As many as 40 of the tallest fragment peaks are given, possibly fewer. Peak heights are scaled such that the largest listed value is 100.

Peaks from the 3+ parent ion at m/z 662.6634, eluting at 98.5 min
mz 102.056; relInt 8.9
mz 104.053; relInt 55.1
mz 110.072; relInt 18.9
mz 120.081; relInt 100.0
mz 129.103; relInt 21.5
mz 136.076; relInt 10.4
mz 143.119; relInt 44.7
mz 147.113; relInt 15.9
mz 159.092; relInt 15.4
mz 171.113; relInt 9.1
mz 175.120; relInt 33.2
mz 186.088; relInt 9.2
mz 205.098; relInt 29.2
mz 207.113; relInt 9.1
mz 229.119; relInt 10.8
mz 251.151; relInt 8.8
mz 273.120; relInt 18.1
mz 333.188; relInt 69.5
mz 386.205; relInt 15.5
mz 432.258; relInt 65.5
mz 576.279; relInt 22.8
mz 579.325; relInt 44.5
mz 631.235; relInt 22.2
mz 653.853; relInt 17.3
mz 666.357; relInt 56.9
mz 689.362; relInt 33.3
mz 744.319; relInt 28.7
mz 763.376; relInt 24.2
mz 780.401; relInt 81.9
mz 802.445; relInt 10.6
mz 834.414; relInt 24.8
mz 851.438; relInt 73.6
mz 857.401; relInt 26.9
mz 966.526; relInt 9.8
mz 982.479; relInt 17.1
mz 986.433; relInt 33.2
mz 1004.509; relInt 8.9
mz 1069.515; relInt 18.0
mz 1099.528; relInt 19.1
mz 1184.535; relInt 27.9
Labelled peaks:
  175.120 y1
  333.188 y3
  432.258 y4
  579.325 y5
  666.357 y6
  780.401 y7
  851.438 y8
  982.479 y9
  1069.515 y10
  1184.535 y11
  205.098 b2
  576.279 b6
  689.362 b7
  802.445 b8
  1004.509 b10
  763.376 y7-NH3
  834.414 y8-NH3
  186.088 int GQ
  229.119 int ID
  273.120 int SGQ
  386.205 int SGQL
  104.053 imm. M
  120.081 imm. F
Rank 1: FGVSGQLIDSMANSFVGTR (confident)
Modified residues: none; Molecular formula: C86H136N24O28S; Precursor mass error: +0.4 ppm; Share of listed intensity explained: 73%; Observed mass: 1984.968 Da

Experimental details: Sample origin: Homo sapiens. Experimental condition: material: kidney tissue; method: LC-MS/MS, Q Exactive HF. Fragmented by HCD.